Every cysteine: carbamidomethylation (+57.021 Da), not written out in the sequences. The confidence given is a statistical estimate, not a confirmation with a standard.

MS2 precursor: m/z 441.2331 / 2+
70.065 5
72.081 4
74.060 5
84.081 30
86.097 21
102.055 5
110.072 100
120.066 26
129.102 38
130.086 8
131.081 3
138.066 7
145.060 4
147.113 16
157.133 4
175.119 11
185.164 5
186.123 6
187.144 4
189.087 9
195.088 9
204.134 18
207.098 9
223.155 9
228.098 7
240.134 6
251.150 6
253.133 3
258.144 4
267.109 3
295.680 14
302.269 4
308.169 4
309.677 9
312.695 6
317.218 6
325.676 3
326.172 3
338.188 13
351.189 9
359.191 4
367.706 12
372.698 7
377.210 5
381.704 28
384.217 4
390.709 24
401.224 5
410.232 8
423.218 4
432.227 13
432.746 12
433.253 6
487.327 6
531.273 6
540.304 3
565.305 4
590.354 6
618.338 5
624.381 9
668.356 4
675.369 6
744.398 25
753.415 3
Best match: HGRPGIGST - 0.99
Molecular formula: C36H60N14O12
Calculated mass: 880.4515 Da
Mass error: +0.2 ppm
Intensity explained: 51%
Bond coverage: 7 of 8
Protein's organism: Ectocarpus siliculosus
Ions assigned:
70.065 5 imm. P
72.081 4 ?
74.060 5 imm. T
84.081 30 ?
86.097 21 imm. L/I
102.055 5 y1-H2O
110.072 100 imm. H
120.066 26 y1
129.102 38 ?
130.086 8 ?
131.081 3 ?
138.066 7 ?
145.060 4 int(GS)
147.113 16 ?
157.133 4 ?
175.119 11 ?
185.164 5 ?
186.123 6 ?
187.144 4 ?
189.087 9 y2-H2O
195.088 9 b2
204.134 18 ?
207.098 9 y2
223.155 9 ?
228.098 7 ?
240.134 6 int(IGS-H2O)
251.150 6 ?
253.133 3 b5++
258.144 4 int(IGS)
267.109 3 ?
295.680 14 ?
302.269 4 ?
308.169 4 ?
309.677 9 b6++
312.695 6 ?
317.218 6 ?
325.676 3 ?
326.172 3 ?
338.188 13 b7++
351.189 9 b3
359.191 4 y4-H2O
367.706 12 ?
372.698 7 y8++
377.210 5 ?
381.704 28 b8++
384.217 4 ?
390.709 24 ?
401.224 5 ?
410.232 8 ?
423.218 4 ?
432.227 13 parent-H2O++
432.746 12 ?
433.253 6 ?
487.327 6 ?
531.273 6 y6
540.304 3 ?
565.305 4 ?
590.354 6 a6
618.338 5 b6
624.381 9 ?
668.356 4 ?
675.369 6 b7
744.398 25 y8
753.415 3 ?

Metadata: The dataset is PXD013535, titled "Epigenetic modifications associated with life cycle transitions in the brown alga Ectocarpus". This one is from Ectocarpus siliculosus. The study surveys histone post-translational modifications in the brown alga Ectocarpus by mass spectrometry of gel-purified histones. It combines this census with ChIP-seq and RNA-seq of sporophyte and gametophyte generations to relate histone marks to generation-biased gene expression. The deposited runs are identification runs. Recorded for this sample: strain: Ec32; material: histones from isolated nuclei; extract: acid-extracted histones, SDS-PAGE gel band, protease digest. The protease here was trypsin. Setup: Q Exactive HF-X, HCD.